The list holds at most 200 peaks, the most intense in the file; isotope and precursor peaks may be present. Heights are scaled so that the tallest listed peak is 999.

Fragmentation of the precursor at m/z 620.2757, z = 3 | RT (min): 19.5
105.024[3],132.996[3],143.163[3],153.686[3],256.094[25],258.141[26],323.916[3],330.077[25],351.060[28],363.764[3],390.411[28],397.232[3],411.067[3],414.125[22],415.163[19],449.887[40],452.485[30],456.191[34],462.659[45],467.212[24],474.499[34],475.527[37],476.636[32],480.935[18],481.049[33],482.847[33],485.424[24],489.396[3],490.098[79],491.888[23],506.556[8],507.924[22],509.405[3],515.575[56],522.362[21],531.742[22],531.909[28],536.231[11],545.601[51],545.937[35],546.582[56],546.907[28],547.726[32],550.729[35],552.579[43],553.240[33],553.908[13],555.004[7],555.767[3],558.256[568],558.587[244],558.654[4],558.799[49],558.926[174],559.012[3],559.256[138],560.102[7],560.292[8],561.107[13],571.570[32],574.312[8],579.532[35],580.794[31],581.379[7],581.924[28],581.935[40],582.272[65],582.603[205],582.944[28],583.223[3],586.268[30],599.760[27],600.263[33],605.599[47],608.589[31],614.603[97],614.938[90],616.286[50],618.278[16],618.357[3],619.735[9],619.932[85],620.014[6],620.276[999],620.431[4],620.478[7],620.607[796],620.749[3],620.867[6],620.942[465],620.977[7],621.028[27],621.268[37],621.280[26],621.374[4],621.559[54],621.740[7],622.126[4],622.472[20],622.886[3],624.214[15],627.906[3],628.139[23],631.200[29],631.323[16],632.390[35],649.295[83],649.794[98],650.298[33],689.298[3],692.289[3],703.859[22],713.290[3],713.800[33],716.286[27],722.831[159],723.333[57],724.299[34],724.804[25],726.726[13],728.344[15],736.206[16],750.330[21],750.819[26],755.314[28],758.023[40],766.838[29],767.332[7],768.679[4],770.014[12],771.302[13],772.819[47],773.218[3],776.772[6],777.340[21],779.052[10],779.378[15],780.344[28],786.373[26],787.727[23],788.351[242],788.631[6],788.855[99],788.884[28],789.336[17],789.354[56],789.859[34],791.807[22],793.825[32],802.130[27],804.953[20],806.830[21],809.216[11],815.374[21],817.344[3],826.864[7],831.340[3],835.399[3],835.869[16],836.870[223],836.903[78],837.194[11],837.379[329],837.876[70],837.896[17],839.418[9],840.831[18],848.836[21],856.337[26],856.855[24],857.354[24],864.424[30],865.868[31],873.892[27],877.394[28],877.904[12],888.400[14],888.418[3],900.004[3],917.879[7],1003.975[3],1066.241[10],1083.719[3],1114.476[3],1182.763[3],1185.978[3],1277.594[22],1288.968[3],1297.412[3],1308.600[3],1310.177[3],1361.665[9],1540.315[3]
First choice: DAPMFVVGVNHNEYTK + a calcium ion in place of two protons (+37.947 Da) (site open) (prob. 40%) / anything else (prob. 60%)
Neutral mass: 1857.805 Da
Assigned peaks: 620.276: parent^3+ | 620.607: parent^3+ isotope | 558.256: y14^3+ | 620.942: parent^3+ 2nd isotope | 837.379: y14^2+ isotope | 558.587: y14^3+ isotope | 788.351: y13^2+ | 836.870: y14^2+ | 558.926: y14^3+ 2nd isotope | 722.831: y12^2+ | 559.256: y14^3+ 3rd isotope | 788.855: y13^2+ isotope | 649.794: y11^2+ isotope | 614.603: parent-NH3^3+ | 614.938: parent-NH3^3+ isotope | 649.295: y11^2+ | 837.876: y14^2+ 2nd isotope | 582.272: y15^3+ isotope | 723.333: y12^2+ isotope | 789.354: y13^2+ 2nd isotope | 581.935: y15^3+ | 789.859: y13^2+ 3rd isotope | 600.263: y10^2+ isotope | 650.298: y11^2+ 2nd isotope | 599.760: y10^2+ | 716.286: b13-NH3^2+ | 857.354: b15^2+ isotope | 856.855: b15^2+ | 415.163: b4

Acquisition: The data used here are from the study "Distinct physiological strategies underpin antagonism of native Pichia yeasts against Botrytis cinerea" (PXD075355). Organisms in this study: Pichia kudriavzevii and Pichia kluyveri. enzyme=trypsin. What were the spectra measured on? timsTOF Pro.